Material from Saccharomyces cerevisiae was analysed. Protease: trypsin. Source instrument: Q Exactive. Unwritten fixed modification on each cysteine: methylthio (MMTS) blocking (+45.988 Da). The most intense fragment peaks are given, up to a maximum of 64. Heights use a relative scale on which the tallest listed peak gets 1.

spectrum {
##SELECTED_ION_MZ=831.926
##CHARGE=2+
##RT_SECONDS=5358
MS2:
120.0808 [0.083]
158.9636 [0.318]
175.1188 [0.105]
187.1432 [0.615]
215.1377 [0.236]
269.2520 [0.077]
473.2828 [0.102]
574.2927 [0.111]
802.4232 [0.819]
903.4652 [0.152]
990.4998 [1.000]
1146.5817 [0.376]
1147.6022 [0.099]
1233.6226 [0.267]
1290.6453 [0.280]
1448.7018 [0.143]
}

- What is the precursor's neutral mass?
  It comes to 1661.837 Da, via (m/z − 1.00728) × 2.

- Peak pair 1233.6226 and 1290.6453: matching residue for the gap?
  A difference of 57.0227 is observed; it matches glycine (G), residue mass 57.0215.

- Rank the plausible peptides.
  TISAGSGVSTPTMALNR
Est. probability: 0.99
Lower-ranked matches: n/a

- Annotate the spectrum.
  990.4998 y(9) | 802.4232 y(7) | 187.1432 a(2) | 1146.5817 y(11) | 1290.6453 y(13) | 1233.6226 y(12) | 215.1377 b(2) | 903.4652 y(8) | 1448.7018 y(15) | 175.1188 y(1) | 473.2828 y(4)

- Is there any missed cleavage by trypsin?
  Missed cleavages: none.

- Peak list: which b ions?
  b2.